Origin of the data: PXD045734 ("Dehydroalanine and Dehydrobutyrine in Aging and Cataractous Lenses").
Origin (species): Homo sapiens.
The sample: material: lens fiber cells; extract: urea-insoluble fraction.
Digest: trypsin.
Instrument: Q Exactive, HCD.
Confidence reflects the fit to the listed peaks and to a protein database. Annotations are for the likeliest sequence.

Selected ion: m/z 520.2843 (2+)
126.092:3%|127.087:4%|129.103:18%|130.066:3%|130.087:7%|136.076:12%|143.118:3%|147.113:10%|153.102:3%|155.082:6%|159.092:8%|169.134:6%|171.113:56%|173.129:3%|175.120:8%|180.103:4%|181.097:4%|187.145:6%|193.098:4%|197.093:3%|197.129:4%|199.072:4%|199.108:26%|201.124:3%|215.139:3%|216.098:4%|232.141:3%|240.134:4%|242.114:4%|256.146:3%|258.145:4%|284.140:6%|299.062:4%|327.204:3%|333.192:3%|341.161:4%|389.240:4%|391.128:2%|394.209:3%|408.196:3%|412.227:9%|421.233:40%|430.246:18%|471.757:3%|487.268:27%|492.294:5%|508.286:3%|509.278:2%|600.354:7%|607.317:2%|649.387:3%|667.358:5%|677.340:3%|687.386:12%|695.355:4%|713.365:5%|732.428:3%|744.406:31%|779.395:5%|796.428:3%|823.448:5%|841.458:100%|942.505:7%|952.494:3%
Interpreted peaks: 147.113 y1 +K | 333.192 y2 +W | 430.246 y3 +P | 487.268 y4 +G | 600.354 y5 +L | 687.386 y6 +S | 744.406 y7 +G | 841.458 y8 +P | 421.233 y8^2+ | 942.505 y9 +T | 471.757 y9^2+ | 199.108 b2 +PT | 129.103 y1-18 | 130.087 y1-17 | 823.448 y8-18 | 412.227 y8-18^2+ | 181.097 b2-18 | 171.113 a2 | 127.087 internal-PG-28 | 155.082 internal-PG | 173.129 internal-SL-28 | 201.124 internal-SL | 240.134 internal-GSL-18 | 242.114 internal-PGS | 256.146 internal-PW-28 | 258.145 internal-GSL | 284.140 internal-PW | 341.161 internal-GPW | 159.092 W immonium
Candidate sequences:
1. PTPGSLGPWK (0.99)
Modifications: none | Elemental formula: C49H74N12O13 | Monoisotopic mass: 1038.5498 Da | Error: +4.1 ppm | Bonds covered: 9 of 9 | Source protein: Beta-crystallin A3 (CRYBA1, P05813) | Species: Homo sapiens | Measured neutral mass: 1038.554 Da | Cleavage: one end was not made by the enzyme | Order not fixed by the main ion series: none